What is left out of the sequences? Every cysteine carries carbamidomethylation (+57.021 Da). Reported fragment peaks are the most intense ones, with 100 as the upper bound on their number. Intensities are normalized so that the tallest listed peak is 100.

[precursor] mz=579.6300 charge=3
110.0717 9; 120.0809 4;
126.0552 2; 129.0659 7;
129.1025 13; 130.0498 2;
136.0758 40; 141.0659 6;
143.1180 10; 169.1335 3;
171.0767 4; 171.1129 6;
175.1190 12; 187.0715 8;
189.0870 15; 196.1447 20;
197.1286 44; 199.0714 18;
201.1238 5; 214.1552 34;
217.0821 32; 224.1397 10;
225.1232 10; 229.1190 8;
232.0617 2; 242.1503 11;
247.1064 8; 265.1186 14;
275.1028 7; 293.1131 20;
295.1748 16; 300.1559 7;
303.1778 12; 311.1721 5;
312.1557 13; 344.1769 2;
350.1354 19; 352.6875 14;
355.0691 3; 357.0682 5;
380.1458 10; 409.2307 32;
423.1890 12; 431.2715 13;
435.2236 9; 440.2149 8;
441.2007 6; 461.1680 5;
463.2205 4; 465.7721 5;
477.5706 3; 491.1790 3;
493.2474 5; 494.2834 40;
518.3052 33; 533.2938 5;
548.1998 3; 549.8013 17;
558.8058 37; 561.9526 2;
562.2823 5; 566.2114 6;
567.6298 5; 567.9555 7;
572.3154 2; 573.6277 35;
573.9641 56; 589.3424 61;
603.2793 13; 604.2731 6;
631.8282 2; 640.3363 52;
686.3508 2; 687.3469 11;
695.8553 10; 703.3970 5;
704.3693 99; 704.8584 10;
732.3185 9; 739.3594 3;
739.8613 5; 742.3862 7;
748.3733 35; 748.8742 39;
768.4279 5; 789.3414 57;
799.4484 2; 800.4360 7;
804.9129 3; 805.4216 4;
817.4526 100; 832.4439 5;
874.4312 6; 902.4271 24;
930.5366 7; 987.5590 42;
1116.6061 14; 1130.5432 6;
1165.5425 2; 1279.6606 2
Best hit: QLSEYEGILDASKQR
Assignment confidence: 99%
Next best: none close
Modifications: none
Chemical formula: C74H121N21O27
Theoretical neutral mass: 1735.8741 Da
Precursor mass error: -3.4 ppm
Matched intensity: 83%
Bond coverage: 14 of 14
Protein match: Protein phosphatase Slingshot homolog 1 (SSH1, Q8WYL5)
Organism: Homo sapiens
Order taken from the database: none
Fragment ions:
Imm-Y	136.0758
int(GI-CO)	143.1180
int(GI)	171.1129
y1+	175.1190
int(EG)	187.0715
int(SE-CO)	189.0870
int(SE-H2O)	199.0714
int(LS)	201.1238
a2+	214.1552
int(SE)	217.0821
b2-H2O+	224.1397
b2-NH3+	225.1232
int(LD)	229.1190
b2+	242.1503
int(EY-CO)	265.1186
int(EY-H2O)	275.1028
int(EY)	293.1131
y5++	295.1748
int(EGI)	300.1559
y2+	303.1778
b3-H2O+	311.1721
b3-NH3+	312.1557
y6-NH3++	344.1769
int(YEG)	350.1354
y6++	352.6875
int(SEY)	380.1458
y7++	409.2307
y3+	431.2715
b4-H2O+	440.2149
b4-NH3+	441.2007
int(YEGI)	463.2205
y8++	465.7721
y9++	494.2834
y4+	518.3052
y10-H2O++	549.8013
y10++	558.8058
y5-NH3+	572.3154
prec-H2O+++	573.6277
prec-H2O+++ 13C	573.9641
y5+	589.3424
b5-H2O+	603.2793
y11-NH3++	631.8282
y11++	640.3363
y6-NH3+	687.3469
y12-H2O++	695.8553
y6+	704.3693
y12++	704.8584
b6-H2O+	732.3185
y13-NH3++	739.8613
y13++	748.3733
y13++ 13C	748.8742
b7-H2O+	789.3414
y7-H2O+	799.4484
y14++	804.9129
y14++ 13C	805.4216
y7+	817.4526
b8-H2O+	902.4271
y8+	930.5366
y9+	987.5590
y10+	1116.6061
b10-H2O+	1130.5432
y11+	1279.6606

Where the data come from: Sample species: Homo sapiens. The proteins had been digested by trypsin. Fragmented by HCD.